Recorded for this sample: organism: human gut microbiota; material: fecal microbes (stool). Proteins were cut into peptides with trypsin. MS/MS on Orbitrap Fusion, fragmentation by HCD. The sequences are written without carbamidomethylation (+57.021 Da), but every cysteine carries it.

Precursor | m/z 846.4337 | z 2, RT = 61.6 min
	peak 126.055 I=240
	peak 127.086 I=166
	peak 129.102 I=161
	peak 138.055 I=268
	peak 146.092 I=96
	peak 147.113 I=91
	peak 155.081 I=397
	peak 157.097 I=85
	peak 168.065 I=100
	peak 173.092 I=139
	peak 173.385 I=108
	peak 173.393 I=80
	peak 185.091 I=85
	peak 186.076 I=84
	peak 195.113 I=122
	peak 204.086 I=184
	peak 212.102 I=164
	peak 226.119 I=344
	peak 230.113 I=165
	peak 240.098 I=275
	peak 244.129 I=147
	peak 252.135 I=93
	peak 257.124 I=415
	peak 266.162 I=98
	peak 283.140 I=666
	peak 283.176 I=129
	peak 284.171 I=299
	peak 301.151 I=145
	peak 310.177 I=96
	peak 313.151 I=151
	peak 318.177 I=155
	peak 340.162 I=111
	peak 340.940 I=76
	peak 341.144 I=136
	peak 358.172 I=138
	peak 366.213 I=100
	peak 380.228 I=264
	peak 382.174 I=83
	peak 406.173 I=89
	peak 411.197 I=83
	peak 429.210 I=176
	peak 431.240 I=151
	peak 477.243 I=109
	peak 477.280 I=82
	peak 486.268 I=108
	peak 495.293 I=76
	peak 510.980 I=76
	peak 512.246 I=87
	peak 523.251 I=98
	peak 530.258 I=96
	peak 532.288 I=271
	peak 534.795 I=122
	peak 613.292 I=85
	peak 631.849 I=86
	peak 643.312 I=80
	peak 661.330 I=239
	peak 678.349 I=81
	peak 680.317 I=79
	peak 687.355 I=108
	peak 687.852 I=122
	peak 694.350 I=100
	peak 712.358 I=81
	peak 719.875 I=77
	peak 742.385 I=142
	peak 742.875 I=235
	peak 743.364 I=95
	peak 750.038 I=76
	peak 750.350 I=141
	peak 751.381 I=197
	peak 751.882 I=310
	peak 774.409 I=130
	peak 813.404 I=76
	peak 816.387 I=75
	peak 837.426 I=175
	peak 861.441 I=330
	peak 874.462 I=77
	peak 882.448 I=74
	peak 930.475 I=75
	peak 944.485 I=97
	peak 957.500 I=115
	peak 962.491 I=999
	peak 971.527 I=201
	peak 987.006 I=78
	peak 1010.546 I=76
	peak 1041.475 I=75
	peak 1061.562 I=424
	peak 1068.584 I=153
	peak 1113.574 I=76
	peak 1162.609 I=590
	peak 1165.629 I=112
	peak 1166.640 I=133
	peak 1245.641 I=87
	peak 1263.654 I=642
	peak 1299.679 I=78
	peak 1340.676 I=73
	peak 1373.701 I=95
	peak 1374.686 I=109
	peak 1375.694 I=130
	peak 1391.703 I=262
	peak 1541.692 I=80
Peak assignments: y1 +K at 147.113; y2 +H at 284.171; y3 +F at 431.240; y4 +T at 532.288; y5 +E at 661.330; y6 +I at 774.409; y7 +S at 861.441; y8 +T at 962.491; y9 +V at 1061.562; y10 +T at 1162.609; y11 +T at 1263.654; y12 +Q at 1391.703; b2 +AT at 173.092; b3 +Q at 301.151; b4 +Q at 429.210; b5 +T at 530.258; y1-H2O at 129.102; y2-H2O at 266.162; y5-H2O at 643.312; y8-H2O at 944.485; y11-H2O at 1245.641; y12-H2O at 1373.701; y12-NH3 at 1374.686; y12-H2O++ at 687.355; y12-NH3++ at 687.852; y13-H2O++ at 751.381; y13-NH3++ at 751.882; b2-H2O at 155.081; b3-H2O at 283.140; b4-H2O at 411.197; b5-H2O at 512.246; b6-H2O at 613.292; b7-H2O at 712.358; b8-H2O at 813.404; precursor-H2O++ at 837.426; int. TQ-H2O at 212.102; int. TQ at 230.113; int. QQ at 257.124; int. TQQ-H2O at 340.162; int. TQQ at 358.172; y12-NH3 13C at 1375.694
Best match: ATQQTTVTSIETFHK (99%)
Mods: none
Precursor mass error: +0.1 ppm
Matched intensity: 57%
Cleavages seen: 13 of 14
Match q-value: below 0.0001
Precursor neutral mass: 1690.853 Da
Residues the ladder does not order: A1-T2